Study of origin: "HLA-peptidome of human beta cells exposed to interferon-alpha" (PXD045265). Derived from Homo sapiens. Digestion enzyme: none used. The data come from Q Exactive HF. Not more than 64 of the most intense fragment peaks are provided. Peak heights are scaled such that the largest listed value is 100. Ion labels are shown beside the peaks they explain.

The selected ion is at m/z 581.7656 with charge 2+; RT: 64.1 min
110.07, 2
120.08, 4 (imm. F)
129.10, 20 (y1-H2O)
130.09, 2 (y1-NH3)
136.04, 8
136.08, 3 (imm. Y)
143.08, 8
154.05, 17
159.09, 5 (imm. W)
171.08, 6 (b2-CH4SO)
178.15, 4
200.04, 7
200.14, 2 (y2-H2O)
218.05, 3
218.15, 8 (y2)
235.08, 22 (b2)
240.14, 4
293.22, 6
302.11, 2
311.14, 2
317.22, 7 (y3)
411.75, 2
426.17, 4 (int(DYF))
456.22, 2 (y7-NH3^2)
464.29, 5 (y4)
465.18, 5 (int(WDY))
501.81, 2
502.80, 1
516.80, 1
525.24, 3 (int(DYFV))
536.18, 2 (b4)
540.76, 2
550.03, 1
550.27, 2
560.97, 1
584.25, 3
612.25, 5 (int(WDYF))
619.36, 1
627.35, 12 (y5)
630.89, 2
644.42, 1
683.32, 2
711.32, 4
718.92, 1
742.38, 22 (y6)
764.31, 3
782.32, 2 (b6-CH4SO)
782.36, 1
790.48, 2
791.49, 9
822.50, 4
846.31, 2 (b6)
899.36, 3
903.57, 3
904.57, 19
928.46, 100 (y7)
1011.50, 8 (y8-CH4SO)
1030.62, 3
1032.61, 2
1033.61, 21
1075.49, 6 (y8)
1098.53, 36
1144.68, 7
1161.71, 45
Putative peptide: SM(ox)WDYFVAK (prob. 99%)
Mods: oxidation on M2
Calculated mass: 1161.5165 Da
Precursor mass error: +0.1 ppm
Protein's organism: Homo sapiens
Neutral mass: 1161.517 Da
Stretches of unproven order: A8-K9